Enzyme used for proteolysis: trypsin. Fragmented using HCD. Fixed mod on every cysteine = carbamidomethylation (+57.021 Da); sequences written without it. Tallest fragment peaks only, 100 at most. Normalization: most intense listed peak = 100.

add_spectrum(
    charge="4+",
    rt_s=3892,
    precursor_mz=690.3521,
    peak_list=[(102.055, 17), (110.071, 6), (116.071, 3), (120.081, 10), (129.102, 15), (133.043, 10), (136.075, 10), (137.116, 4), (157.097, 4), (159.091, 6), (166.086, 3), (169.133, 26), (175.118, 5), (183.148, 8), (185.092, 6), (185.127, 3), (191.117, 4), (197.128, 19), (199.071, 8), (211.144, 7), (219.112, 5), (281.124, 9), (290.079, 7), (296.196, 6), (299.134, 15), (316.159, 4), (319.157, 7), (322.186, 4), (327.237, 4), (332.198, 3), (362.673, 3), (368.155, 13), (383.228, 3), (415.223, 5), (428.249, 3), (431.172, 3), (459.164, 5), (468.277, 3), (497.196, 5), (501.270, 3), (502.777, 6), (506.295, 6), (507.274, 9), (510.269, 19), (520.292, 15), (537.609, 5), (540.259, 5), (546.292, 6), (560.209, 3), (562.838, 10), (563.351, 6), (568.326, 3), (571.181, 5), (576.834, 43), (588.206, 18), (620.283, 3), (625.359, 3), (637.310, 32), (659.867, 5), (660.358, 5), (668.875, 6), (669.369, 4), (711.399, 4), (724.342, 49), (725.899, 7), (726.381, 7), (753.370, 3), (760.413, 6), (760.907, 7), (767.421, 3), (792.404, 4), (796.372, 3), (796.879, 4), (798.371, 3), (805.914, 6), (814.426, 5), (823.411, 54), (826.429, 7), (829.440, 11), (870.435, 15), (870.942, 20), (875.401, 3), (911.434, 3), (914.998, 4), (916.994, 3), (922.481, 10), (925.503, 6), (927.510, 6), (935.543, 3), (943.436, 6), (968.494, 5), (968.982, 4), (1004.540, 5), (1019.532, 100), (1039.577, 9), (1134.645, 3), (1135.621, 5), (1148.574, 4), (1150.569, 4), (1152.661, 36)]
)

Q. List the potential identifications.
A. KVVDKGSDPLLPSNCEPVVSPSMFR
Certainty: 0.99

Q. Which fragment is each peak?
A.
y1 +R	175.12
y2 +F	322.19
y4 +SM	540.26
y5 +P	637.31
y5^2	319.16
y6 +S	724.34
y6^2	362.67
y7 +V	823.41
y8 +V	922.48
y9 +P	1019.53
y9^2	510.27
y10 +E	1148.57
b3 +KVV	327.24
b8	829.44
b8^2	415.22
b10 +PL	1039.58
b10^2	520.29
b11 +L	1152.66
b11^2	576.83
b12^2 +P	625.36
b13^2 +S	668.88
b14^2 +N	725.90
b15^2 +C	805.91
b15^3	537.61
b16^2 +E	870.44
b18^2 +PV	968.49
y5-NH3	620.28
b2-NH3	211.14
b11-H2O	1134.65
b11-NH3^2	568.33
b13-H2O^2	659.87
b13-NH3^2	660.36
int PS-CO	157.10
int PV-CO	169.13
int PS	185.09
int PV	197.13
int PSN-H2O	281.12
int CE	290.08
int PVV	296.20
int PSN	299.13
int PVVS	383.23
int PSNC	459.16
int PSNCE	588.21
imm. E	102.06
imm. F	120.08
imm. C(cam)	133.04
b16^2 M+1	870.94

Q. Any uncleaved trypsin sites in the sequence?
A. 2 in total, after K1 and K5.

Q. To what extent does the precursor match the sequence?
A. theoretical_mz=690.3530; error=-1.3 ppm.

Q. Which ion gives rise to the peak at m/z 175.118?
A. What appears at m/z 175.118 is y1, namely the last residue (R), charge 1+.